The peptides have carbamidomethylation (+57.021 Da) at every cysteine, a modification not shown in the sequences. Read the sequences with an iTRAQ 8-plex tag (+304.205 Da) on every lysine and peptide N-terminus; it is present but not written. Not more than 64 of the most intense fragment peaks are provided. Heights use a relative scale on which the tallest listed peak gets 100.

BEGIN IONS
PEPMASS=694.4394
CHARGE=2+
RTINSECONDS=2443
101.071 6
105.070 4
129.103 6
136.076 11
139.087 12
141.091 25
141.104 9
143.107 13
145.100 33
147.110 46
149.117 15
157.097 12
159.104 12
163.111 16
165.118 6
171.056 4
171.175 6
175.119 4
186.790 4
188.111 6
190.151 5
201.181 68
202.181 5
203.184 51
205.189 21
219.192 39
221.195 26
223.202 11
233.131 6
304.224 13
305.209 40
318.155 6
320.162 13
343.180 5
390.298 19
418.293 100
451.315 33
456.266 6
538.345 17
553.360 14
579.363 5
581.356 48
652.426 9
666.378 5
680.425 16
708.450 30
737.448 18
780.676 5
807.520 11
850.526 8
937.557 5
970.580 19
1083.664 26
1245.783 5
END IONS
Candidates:
1. IYVGLSK 95%
Modifications: only the fixed ones | Chemical formula: C51[13C]14H110N14[15N]2O16 | Theoretical neutral mass: 1386.8696 Da | Error: -3.9 ppm | Matched intensity: 41% | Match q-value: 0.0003
Fragment annotation: [(451.315, "y1"), (538.345, "y2"), (708.450, "y4"), (807.520, "y5"), (970.580, "y6"), (418.293, "b1"), (581.356, "b2"), (680.425, "b3"), (737.448, "b4"), (850.526, "b5"), (937.557, "b6"), (390.298, "a1"), (553.360, "a2"), (652.426, "a3"), (136.076, "Imm-Y"), (305.209, "intact tag")]

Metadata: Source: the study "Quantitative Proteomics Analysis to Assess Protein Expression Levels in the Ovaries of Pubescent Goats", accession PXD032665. Origin (species): Capra hircus. Sample details: strain: Anhui white goat; material: ovary; itraq mix: prepubertal and pubertal ovaries. Cleavage enzyme: trypsin. The peptides were measured on Q Exactive HF.